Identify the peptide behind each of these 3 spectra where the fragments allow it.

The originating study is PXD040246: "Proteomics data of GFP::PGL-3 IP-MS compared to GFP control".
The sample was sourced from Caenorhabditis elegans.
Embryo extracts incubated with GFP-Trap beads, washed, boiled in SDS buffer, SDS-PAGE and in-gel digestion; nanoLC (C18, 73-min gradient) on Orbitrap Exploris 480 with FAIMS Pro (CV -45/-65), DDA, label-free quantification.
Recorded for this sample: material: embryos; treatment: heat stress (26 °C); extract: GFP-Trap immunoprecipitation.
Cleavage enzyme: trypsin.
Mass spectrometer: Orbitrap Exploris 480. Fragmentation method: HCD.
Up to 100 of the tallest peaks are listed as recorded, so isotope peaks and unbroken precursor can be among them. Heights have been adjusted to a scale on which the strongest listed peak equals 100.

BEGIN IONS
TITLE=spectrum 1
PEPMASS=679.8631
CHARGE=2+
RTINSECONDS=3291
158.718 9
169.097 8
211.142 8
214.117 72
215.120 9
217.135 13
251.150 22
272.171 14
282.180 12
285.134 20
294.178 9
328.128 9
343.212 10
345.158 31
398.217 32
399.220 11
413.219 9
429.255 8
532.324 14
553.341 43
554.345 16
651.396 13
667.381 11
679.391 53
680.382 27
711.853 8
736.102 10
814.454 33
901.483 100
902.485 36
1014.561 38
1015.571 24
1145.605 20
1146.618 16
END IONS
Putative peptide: VNMISFNPIAPR
Confidence in the match: 0.99
Not ruled out: none in contention
Calculated mass: 1357.7176 Da
Termini: one end was not made by the enzyme
Order not fixed by the main ion series: V1-N2, P8-I9, P11-R12
Matched peaks: 169.097 [AP internal], 211.142 [PI internal], 214.117 [b2], 215.120 [b2 isotope], 272.171 [y2], 282.180 [PIA internal], 328.128 [b3-NH3], 343.212 [y3], 345.158 [b3], 553.341 [y5], 554.345 [y5 isotope], 667.381 [y6], 814.454 [y7], 901.483 [y8], 902.485 [y8 isotope], 1014.561 [y9], 1015.571 [y9 isotope], 1145.605 [y10], 1146.618 [y10 isotope]

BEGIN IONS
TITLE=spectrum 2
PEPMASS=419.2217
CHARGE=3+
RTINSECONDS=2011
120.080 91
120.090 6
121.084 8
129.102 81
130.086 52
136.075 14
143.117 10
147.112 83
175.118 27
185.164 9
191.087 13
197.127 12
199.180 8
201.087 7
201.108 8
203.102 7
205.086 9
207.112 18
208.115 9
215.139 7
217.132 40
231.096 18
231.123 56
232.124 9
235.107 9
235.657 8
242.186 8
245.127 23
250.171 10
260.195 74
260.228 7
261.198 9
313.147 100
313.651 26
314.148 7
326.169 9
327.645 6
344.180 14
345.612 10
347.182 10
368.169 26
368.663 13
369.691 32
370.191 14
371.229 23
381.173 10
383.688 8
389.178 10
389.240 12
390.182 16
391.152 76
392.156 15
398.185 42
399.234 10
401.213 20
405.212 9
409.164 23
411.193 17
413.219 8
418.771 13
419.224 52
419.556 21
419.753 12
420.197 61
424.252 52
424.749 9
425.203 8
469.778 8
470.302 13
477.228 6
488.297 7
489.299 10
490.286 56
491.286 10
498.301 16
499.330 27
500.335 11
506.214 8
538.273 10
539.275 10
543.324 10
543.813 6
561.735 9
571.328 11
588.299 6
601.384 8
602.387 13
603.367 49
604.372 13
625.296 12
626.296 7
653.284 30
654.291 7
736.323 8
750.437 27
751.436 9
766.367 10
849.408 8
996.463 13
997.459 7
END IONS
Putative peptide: C[+39.9949]KHPFLTELK
Confidence in the match: 0.70
Not ruled out: none in contention
Matched peaks: 120.080 [F immonium], 121.084 [F immonium isotope], 129.102 [y1-H2O], 130.086 [y1-NH3], 147.112 [y1], 197.127 [LT-H2O internal], 203.102 [TE-CO internal], 205.086 [b3²⁺], 215.139 [LT internal], 217.132 [PF-CO internal], 231.096 [TE internal], 242.186 [y2-H2O], 245.127 [PF internal], 260.195 [y2], 261.198 [y2 isotope], 326.169 [LTE-H2O internal], 344.180 [LTE internal], 371.229 [y3-H2O], 381.173 [a3], 383.688 [b6²⁺], 389.240 [y3], 391.152 [b3-H2O], 392.156 [b3-H2O isotope], 409.164 [b3], 413.219 [parent-H2O³⁺], 424.252 [y7²⁺], 424.749 [y7²⁺ isotope], 425.203 [b7-H2O²⁺], 490.286 [y4], 491.286 [y4 isotope], 506.214 [b4], 588.299 [PFLTE internal], 603.367 [y5], 604.372 [y5 isotope], 653.284 [b5], 654.291 [b5 isotope], 750.437 [y6], 751.436 [y6 isotope], 766.367 [b6], 849.408 [b7-H2O], 996.463 [b8], 997.459 [b8 isotope]

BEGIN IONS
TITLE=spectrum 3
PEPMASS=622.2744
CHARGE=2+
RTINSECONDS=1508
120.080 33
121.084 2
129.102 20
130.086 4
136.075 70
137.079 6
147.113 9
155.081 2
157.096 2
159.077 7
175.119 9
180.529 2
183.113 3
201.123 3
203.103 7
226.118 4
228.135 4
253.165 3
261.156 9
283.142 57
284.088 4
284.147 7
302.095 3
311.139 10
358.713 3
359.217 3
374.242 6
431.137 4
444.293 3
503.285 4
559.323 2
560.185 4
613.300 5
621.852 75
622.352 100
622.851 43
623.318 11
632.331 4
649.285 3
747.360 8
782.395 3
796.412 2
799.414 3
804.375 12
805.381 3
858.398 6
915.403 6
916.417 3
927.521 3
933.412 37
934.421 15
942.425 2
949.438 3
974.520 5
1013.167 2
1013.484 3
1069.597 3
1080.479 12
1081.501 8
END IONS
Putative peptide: YFED[+57.0215]EELNK
Confidence in the match: 0.60
Not ruled out: YFE[+57.0215]DEELNK - 0.10
The site of the modification is ambiguous.
Matched peaks, taking the likeliest candidate: 120.080 [F immonium], 121.084 [F immonium isotope], 129.102 [y1-H2O], 130.086 [y1-NH3], 136.075 [Y immonium], 137.079 [Y immonium isotope], 147.113 [y1], 228.135 [LN internal], 261.156 [y2], 283.142 [a2], 284.147 [a2 isotope], 311.139 [b2], 374.242 [y3], 503.285 [y4], 560.185 [ED[+57.0215]EE internal], 632.331 [y5], 804.375 [y6], 805.381 [y6 isotope], 915.403 [y7-H2O], 933.412 [y7], 934.421 [y7 isotope], 1080.479 [y8]